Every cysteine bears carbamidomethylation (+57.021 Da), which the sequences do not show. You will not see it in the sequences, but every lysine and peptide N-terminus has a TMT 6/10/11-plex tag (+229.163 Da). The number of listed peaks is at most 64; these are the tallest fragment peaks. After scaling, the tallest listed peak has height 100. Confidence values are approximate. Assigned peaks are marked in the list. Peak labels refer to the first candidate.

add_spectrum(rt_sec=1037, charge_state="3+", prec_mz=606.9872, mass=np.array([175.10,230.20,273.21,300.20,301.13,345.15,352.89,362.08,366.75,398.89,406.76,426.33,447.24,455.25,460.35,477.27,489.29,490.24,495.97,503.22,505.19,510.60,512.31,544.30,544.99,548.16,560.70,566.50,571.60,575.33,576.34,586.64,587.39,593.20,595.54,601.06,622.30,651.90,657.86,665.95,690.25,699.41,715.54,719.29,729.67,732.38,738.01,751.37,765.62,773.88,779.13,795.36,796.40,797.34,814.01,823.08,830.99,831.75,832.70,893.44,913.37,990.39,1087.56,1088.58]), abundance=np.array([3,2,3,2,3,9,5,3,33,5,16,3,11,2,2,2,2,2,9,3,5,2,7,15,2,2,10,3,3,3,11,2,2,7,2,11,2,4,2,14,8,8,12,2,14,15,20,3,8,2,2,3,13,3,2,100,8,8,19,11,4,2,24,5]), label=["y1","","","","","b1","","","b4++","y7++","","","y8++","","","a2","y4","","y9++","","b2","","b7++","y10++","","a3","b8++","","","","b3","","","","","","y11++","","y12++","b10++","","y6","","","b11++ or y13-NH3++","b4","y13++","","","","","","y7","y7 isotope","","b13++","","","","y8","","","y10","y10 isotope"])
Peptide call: DCARPPPPPLQADR (prob. 0.99)
Monoisotopic mass: 1817.9409 Da | Precursor error: -0.6 ppm | Bond coverage: 10 of 13 | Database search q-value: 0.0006 | Observed mass: 1817.940 Da | Stretches of unproven order: P9-L10, Q11-D13

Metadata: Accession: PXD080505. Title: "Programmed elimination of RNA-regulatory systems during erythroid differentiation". The study covers Homo sapiens and Mus musculus. The study asks how the CTLH (GID) ubiquitin ligase complex, directed by YPEL5, eliminates RNA-regulatory proteins during late erythropoiesis. These runs are the 12 basic reversed-phase fractions of one TMT-multiplexed proteomics experiment on sorted blood reticulocytes, apparently comparing mice deficient in UBE2H or MAEA (CTLH pathway components) with controls. The sample: material: sorted blood reticulocytes; method: TMT multiplexed, SPS-MS3 with FAIMS; fraction: BPRP fraction 08. The sample was digested using trypsin. Which fragmentation method? CID. Fragment tolerance: 0.5 m/z.